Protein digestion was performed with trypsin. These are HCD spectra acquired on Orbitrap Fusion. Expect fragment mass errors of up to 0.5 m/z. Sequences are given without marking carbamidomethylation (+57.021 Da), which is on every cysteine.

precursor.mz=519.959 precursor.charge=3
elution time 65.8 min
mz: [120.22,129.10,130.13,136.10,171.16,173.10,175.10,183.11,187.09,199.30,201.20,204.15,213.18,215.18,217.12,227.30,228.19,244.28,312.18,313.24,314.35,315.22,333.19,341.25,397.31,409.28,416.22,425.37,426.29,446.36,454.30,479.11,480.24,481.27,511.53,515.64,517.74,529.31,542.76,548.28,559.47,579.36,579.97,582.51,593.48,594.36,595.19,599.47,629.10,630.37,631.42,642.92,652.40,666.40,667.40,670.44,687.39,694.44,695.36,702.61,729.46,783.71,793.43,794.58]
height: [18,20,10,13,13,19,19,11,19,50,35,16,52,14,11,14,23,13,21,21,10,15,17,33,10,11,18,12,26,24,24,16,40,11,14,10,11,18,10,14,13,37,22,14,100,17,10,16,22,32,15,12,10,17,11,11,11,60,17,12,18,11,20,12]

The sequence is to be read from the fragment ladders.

Since the precursor at m/z 519.959 has charge 3+, its neutral mass is 1556.855 Da.

y ions read from the C-terminal end; the starting point is water plus a proton (19.018):
y2 204.15: +185.13 = a mass that would fit A + N, or G + K/Q
y3 333.19: +129.04 = E
y4 480.24: +147.05 = possibly F, or M(+15.99)
y5 593.48: +113.24 = L/I
y6 694.44: +100.96 = T
y7 793.43: +98.99 = V
Final y -> MH+: 764.43 = a stretch that the mass alone does not identify

b-ion ladder, read starting at the N-terminus, from a single proton (1.007):
b2 227.30: +226.29 = a mass that would fit E + P, or L/I + L/I
b ion 341.25: +113.95 = possibly N, or G + G
b ion 454.30: +113.05 = L/I

Between the cleavages of b 454.30 and y 793.43, by the precursor mass: 311.14 = a stretch that the mass alone does not identify

Reading, N- to C-terminus: [226.29 Da][113.95 Da]L[311.14 Da]VTL[147.05 Da]E[185.13 Da] (unresolved stretches are given as masses). I and L are not distinguished.

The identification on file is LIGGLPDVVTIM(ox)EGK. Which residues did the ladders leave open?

The gap of 226.29 is LI, calculated 226.168.
The gap of 113.95 is GG, calculated 114.043.
The gap of 311.14 is PDV, calculated 311.148.
The gap of 147.05 is M(ox), calculated 147.035.
The gap of 185.13 is GK, calculated 185.116.
Its calculated mass is 1556.848 Da, and the precursor gives 1556.855.

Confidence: 0.99
Marked peaks: y1-H2O (129.10); y2-NH3 (187.09); a2 (199.30); y2 (204.15); b2 (227.30); a4 (313.24); y3-H2O (315.22); y3 (333.19); b4 (341.25); y7 2+ (397.31); a5 (426.29); b5 (454.30); y4 (480.24); y4 iso1 (481.27); y5 (593.48); y5 iso1 (594.36); b7 or y13 2+ (666.40); y6 (694.44); y6 iso1 (695.36); y7 (793.43); y7 iso1 (794.58)